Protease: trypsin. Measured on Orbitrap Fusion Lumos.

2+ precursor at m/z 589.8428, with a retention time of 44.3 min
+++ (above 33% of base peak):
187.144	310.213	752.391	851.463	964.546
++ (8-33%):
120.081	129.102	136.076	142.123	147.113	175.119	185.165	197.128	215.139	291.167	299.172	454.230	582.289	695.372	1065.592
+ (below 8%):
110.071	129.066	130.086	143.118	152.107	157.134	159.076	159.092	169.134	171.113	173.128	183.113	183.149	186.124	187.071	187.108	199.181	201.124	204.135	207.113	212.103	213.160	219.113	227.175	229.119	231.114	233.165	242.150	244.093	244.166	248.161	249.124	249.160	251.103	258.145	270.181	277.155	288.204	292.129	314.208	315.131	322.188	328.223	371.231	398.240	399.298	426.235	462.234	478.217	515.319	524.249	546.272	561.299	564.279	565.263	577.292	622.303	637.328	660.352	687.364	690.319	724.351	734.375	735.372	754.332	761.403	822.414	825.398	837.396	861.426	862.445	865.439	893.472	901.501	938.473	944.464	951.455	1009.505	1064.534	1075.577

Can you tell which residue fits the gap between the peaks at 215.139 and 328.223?
The two peaks differ by 113.084; this matches leucine or isoleucine (L/I), residue mass 113.084.

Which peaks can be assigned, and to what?
y7 = 752.391 | y8 = 851.463 | b3-H2O = 310.213 | a2 = 187.144 | y9 = 964.546 | b2 = 215.139 | b2-H2O = 197.128 | y4 = 454.230 | internal LV-CO = 185.165 | Y immonium = 136.076 | y1-H2O = 129.102 | y3 = 291.167 | y10 = 1065.592 | y5 = 582.289 | y1 = 147.113 | y6 = 695.372 | internal GLQ = 299.172 | internal LV = 213.160 | y5-NH3 = 565.263 | internal GL = 171.113 | internal GL-CO = 143.118 | internal LQ = 242.150 | y2 = 204.135 | y1-NH3 = 130.086 | y5-H2O = 564.279 | b3 = 328.223 | internal LVG = 270.181 | internal TLV = 314.208 | y7-NH3 = 735.372 | y8^2+ = 426.235 | internal VGLQ = 398.240 | internal QY = 292.129 | internal YS = 251.103 | y2-NH3 = 187.108 | internal GLQY = 462.234 | y2-H2O = 186.124 | internal TLVG = 371.231

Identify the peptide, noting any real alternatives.
LTLVGLQYSGK
Est. probability: 99%

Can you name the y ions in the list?
y1, y2, y3, y4, y5, y6, y7, y8, y9 and y10.

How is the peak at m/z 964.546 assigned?
m/z 964.546: y9, the last 9 residues (LVGLQYSGK), charge 1+.